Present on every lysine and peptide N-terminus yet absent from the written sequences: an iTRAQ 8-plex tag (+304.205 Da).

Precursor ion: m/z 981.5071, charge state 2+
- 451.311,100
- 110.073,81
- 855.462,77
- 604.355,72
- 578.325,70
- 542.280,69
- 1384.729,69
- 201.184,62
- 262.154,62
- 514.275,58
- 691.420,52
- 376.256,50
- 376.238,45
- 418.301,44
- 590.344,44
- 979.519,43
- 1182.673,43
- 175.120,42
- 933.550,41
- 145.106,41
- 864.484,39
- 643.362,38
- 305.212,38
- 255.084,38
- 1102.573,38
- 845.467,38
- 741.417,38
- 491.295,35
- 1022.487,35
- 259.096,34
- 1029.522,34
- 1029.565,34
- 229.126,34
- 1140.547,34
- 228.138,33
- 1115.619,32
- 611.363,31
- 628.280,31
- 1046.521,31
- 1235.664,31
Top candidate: AAMILESLVSEPQNR (0.90)
Modifications: only the fixed ones; Calculated monoisotopic mass: 1961.0559 Da; Share of listed intensity explained: 26%; Order not shown by the fragments: A2-M3, L5-E6, S7-E11, P12-N14
What each peak is:
175.120 → y1
514.275 → y4
1029.522 → y9
1384.729 → y12
376.256 → b1
578.325 → b3
691.420 → b4
933.550 → b6
1140.547 → y10-H2O
305.212 → tag ion

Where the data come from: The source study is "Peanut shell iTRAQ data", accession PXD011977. Source species: Arachis hypogaea. Experimental condition: run type: fraction series; material: shell; extract: high-pH reversed-phase peptide fraction; itraq channels: mixed treatment conditions. The proteins were cleaved with trypsin. Source instrument: TripleTOF 5600.